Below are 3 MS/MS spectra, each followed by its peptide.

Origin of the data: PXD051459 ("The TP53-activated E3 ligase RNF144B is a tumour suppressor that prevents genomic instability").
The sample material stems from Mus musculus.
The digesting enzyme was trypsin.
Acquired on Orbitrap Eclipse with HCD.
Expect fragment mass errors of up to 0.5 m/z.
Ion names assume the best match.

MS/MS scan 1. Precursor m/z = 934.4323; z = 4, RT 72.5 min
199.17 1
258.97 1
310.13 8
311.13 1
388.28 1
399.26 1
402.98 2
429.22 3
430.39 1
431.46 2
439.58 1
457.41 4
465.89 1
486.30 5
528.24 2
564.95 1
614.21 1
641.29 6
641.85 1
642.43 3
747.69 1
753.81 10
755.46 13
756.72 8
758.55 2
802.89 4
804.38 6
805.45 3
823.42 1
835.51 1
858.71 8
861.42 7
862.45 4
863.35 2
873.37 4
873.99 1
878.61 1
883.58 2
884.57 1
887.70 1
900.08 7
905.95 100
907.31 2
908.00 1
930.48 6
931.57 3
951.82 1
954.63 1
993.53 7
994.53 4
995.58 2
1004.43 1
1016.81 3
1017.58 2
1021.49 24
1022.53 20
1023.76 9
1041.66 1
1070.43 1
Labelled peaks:
486.30  y4
755.46  y7 +PGD
883.58  y8 +K
753.81  y20+++
528.24  b4
804.38  b6 +LY
861.42  b7 +G
1021.49  b8 +C(cam)
805.45  b6 isotope
862.45  b7 isotope
884.57  y8 isotope
1022.53  b8 isotope
ID: REIELYGC(cam)PPDFPEEEEEEEESSAKPGDIVVR (99%)

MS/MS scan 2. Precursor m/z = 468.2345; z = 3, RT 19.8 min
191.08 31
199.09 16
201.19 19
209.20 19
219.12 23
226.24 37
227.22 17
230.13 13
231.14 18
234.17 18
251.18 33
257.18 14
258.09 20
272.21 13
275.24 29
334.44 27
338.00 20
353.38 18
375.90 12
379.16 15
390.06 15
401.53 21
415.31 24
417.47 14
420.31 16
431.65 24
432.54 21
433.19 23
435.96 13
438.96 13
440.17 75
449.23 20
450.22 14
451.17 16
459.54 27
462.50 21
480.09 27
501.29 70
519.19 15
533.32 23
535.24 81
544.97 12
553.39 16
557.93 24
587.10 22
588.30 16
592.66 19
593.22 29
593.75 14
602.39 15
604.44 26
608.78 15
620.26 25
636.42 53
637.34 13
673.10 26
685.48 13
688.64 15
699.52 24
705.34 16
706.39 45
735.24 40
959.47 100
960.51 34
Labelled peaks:
275.24  y2 +QK
390.06  y3 +D
519.19  y4 +E
620.26  y5 +T
431.65  y7++ +EL
959.47  y8 +P
636.42  y11++ +SPK
219.12  b2 +MS
257.18  y2-H2O
191.08  a2
462.50  precursor-H2O+++
960.51  y8 isotope
ID: MSPKPELTEDQK (99%)

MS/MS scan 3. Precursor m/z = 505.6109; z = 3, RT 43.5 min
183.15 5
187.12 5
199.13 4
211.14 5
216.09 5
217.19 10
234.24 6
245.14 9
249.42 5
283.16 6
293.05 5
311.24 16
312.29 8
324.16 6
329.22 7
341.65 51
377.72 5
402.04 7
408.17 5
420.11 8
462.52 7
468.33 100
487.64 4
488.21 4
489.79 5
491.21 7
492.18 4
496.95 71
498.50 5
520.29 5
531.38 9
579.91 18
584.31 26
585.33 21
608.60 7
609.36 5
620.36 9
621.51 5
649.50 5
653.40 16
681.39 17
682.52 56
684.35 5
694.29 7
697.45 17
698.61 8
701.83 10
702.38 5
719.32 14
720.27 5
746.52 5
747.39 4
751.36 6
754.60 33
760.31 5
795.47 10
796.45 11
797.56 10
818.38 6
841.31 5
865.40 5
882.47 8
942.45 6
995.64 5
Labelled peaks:
234.24  y2 +SK
420.11  y4 +AD
491.21  y5 +A
620.36  y6 +E
719.32  y7 +V
818.38  y8 +V
584.31  b5
697.45  b6 +L
796.45  b7 +V
216.09  y2-H2O
217.19  y2-NH3
324.16  b3-NH3
698.61  b6 isotope
720.27  y7 isotope
ID: RLAQDLVVEAADSK (99%)